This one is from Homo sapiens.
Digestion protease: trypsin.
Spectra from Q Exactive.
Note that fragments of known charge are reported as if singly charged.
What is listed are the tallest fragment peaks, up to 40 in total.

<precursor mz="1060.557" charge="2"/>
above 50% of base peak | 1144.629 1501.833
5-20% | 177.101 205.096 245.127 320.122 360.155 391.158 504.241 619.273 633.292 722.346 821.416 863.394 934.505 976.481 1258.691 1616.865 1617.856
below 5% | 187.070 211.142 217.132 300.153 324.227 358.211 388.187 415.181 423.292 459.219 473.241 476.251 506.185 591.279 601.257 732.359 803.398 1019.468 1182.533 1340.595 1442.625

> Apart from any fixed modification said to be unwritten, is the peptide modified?
None to report.

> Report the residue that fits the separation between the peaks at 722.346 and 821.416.
Gap 99.070: valine (V), residue mass 99.068.

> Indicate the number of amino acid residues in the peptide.
Length: 19 residues.

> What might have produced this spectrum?
GFDALDPFIPILVSNYNPK
Match probability: 99%

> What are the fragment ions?
a2 177.101 | internal DA 187.070 | b2 205.096 | internal IP 211.142 | internal PF-CO 217.132 | internal PF 245.127 | internal DAL 300.153 | b3 320.122 | internal IPI 324.227 | y3 358.211 | internal DPF 360.155 | b4 391.158 | internal DALD 415.181 | internal LDPF 473.241 | a5 476.251 | b5 504.241 | a6 591.279 | b6-H2O 601.257 | b6 619.273 | y6 722.346 | y7-H2O 803.398 | y7 821.416 | b8 863.394 | y8 934.505 | b9 976.481 | y10 1144.629 | y13 1501.833 | y14 1616.865 | y14 M+1 1617.856

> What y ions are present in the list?
y3, y6, y7, y8, y10, y13 and y14.

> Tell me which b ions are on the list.
b2, b3, b4, b5, b6, b8 and b9.

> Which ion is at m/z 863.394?
The ion observed at m/z 863.394 is b8. It represents the first 8 residues (GFDALDPF), charge 1+.